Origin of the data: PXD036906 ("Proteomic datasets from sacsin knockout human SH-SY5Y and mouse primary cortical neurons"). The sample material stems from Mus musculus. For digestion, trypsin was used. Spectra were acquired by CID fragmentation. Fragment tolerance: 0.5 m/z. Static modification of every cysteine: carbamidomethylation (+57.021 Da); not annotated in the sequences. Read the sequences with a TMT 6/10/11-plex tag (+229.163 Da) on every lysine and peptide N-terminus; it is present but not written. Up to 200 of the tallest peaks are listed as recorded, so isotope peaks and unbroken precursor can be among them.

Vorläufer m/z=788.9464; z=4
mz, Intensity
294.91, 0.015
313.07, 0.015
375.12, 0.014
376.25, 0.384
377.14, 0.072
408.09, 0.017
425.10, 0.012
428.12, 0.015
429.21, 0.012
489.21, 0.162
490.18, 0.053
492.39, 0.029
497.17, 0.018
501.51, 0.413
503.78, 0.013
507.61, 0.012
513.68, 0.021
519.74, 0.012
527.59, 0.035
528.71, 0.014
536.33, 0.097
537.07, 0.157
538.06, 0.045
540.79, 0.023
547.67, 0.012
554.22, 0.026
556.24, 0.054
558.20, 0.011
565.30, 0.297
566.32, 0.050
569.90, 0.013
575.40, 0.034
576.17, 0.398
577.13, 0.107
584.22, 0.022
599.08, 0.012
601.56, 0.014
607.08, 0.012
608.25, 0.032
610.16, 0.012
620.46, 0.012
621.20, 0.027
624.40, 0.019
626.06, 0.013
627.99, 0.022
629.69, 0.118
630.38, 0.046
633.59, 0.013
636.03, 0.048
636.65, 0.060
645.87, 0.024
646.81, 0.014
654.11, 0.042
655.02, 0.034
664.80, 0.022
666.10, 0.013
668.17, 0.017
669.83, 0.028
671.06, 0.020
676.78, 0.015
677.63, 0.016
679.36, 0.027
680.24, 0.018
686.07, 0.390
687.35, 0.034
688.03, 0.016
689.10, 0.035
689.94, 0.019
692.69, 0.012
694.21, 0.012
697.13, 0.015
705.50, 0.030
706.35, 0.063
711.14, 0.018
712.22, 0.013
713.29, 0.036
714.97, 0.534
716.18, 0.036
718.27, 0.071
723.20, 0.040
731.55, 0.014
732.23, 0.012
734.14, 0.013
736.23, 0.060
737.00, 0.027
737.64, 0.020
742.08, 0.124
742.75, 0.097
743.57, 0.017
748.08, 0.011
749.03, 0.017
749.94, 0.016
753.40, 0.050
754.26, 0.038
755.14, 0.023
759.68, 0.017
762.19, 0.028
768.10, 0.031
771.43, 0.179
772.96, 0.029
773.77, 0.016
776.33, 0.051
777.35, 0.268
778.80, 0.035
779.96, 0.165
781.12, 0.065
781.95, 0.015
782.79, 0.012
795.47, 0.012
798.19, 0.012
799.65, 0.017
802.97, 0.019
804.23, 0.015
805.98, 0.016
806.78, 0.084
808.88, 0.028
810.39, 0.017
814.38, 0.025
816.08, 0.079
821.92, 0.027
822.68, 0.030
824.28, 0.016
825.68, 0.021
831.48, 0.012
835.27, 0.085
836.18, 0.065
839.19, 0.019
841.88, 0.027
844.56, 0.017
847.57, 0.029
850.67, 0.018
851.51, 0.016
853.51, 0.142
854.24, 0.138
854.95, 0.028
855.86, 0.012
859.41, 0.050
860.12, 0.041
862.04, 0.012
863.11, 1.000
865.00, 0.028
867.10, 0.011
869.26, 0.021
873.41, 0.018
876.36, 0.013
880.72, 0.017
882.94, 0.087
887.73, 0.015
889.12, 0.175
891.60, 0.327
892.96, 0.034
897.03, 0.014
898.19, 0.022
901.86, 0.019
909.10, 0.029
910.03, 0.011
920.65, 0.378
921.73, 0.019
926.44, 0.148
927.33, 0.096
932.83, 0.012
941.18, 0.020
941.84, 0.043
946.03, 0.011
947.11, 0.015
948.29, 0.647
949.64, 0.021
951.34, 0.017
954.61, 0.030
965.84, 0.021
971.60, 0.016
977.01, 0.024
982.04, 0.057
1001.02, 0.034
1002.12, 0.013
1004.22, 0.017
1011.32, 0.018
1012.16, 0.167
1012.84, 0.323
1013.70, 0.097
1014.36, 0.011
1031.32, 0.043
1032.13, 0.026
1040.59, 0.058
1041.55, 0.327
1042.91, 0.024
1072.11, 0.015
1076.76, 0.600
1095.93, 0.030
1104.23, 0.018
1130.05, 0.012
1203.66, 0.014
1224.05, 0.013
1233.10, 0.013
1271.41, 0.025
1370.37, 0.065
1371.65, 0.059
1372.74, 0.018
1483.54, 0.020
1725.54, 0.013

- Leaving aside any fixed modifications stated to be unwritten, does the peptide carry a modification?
  None.

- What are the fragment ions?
  y1 +K = 376.25, y2 +I = 489.21, y3 +S = 576.17, y5 +SL = 776.33, y7++ +PQ = 501.51, y9++ +GA = 565.30, y10++ +E = 629.69, y11 +I = 1371.65, y12++ +G = 714.97, y13++ +L = 771.43, y14++ +Q = 835.27, y17++ +AVL = 977.01, b4 = 713.29, b9 = 1271.41, b12++ +VLQ = 806.78, b13++ +L = 863.11, b14++ +G = 891.60, b15++ +I = 948.29, b16++ +E = 1012.84, b18++ +GA = 1076.76, y8++ or b7++ = 537.07, b10++ or y11++ = 686.07, y18++ or b17++ = 1041.55, y1 13C = 377.14, y2 13C = 490.18, y3 13C = 577.13, y11 13C = 1372.74

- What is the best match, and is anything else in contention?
  CLPLEETQAVLQLGIEGAPQSLSIK, very high, 99%

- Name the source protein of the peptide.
  Protein-tyrosine kinase 2-beta (Ptk2b, Q9QVP9), residues 310 to 334.

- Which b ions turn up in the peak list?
  b4, b9, b12, b13, b14, b15, b16 and b18.

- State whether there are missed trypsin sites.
  No.